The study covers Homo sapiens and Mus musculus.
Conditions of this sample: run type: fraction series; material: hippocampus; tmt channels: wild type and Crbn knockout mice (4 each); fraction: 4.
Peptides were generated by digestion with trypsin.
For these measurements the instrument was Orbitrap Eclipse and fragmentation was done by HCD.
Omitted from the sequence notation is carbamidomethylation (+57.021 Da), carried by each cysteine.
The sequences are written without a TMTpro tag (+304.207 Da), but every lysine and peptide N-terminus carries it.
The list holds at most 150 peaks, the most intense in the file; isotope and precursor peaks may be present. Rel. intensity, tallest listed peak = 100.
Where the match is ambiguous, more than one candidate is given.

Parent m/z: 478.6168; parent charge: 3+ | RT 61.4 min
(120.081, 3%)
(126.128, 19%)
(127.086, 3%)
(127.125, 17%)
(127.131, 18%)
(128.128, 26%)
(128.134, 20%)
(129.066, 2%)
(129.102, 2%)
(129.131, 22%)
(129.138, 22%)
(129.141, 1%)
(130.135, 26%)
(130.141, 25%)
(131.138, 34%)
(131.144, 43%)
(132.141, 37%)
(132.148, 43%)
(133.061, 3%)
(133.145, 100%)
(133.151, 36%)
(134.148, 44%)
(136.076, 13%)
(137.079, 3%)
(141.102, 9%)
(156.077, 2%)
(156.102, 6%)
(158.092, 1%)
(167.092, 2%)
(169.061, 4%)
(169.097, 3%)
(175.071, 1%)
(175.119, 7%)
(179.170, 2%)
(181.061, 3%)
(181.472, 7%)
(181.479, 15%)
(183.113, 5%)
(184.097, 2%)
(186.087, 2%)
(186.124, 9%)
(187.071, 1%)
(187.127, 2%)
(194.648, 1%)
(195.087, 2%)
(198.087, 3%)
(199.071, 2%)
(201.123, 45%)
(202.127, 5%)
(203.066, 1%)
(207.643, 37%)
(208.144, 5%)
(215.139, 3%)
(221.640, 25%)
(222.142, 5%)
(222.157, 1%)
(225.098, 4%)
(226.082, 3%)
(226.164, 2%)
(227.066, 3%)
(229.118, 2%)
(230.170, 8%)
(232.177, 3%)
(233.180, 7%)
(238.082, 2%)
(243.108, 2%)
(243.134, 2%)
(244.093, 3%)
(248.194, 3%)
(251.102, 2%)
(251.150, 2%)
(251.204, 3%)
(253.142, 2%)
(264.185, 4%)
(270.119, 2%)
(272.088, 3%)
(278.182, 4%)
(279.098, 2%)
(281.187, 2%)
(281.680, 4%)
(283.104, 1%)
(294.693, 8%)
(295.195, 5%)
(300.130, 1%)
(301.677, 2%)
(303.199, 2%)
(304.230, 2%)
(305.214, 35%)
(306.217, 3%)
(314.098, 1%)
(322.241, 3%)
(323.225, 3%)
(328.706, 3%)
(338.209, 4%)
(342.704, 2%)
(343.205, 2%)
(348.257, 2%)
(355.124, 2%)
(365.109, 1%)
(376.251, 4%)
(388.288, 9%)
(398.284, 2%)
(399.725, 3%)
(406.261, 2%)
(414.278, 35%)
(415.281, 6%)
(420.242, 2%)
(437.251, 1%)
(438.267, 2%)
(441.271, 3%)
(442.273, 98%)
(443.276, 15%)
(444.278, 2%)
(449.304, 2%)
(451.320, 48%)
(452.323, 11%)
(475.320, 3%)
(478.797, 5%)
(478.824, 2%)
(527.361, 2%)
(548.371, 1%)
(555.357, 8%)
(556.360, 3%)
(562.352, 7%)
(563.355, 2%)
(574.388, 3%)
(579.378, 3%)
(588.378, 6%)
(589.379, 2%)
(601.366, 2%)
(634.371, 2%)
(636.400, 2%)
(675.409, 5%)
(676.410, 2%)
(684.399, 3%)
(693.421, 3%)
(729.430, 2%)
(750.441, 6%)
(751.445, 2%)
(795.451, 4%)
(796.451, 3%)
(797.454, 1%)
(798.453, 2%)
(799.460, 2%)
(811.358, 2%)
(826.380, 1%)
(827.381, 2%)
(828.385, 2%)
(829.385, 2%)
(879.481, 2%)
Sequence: HLEGGGQK (almost certain)
PTMs: only the fixed ones; Formula: C50[13C]14H106N14[15N]4O18; Calculated mass: 1432.8284 Da; Precursor mass error: +0.1 ppm; Share of listed intensity explained: 71%; Bond coverage: 7 of 7; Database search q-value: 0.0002; Source protein: Golgi-specific brefeldin A-resistance guanine nucleotide exchange factor 1 (Gbf1, Q6DFZ1); Neutral mass: 1432.829 Da; Stretches of unproven order: none
Fragment annotation: [(126.128, "reporter ion"), (127.125, "reporter ion"), (127.131, "reporter ion"), (128.128, "reporter ion"), (128.134, "reporter ion"), (129.131, "reporter ion"), (129.138, "reporter ion"), (129.141, "reporter ion"), (130.135, "reporter ion"), (130.141, "reporter ion"), (131.138, "reporter ion"), (131.144, "reporter ion"), (132.141, "reporter ion"), (132.148, "reporter ion"), (133.145, "reporter ion"), (133.151, "reporter ion"), (134.148, "reporter ion"), (158.092, "int GQ-CO"), (169.061, "int EG-H2O"), (186.087, "int GQ"), (187.071, "int EG"), (215.139, "int LE-CO"), (221.640, "b1^2"), (222.142, "b1^2 iso1"), (226.082, "int EGG-H2O"), (226.164, "y1^2"), (243.108, "int GGQ"), (243.134, "int LE"), (244.093, "int EGG"), (278.182, "b2^2"), (281.680, "y2-NH3^2"), (300.130, "int GGGQ"), (305.214, "cleaved tag"), (306.217, "cleaved tag iso1"), (342.704, "b3^2"), (343.205, "b3^2 iso1"), (399.725, "b5^2"), (414.278, "a1"), (415.281, "a1 iso1"), (442.273, "b1"), (443.276, "b1 iso1"), (444.278, "b1 iso2"), (451.320, "y1"), (452.323, "y1 iso1"), (527.361, "a2"), (555.357, "b2"), (556.360, "b2 iso1"), (562.352, "y2-NH3"), (563.355, "y2-NH3 iso1"), (579.378, "y2"), (636.400, "y3"), (675.409, "y4-H2O"), (676.410, "y4-H2O iso1"), (684.399, "b3"), (693.421, "y4"), (750.441, "y5"), (751.445, "y5 iso1"), (879.481, "y6")]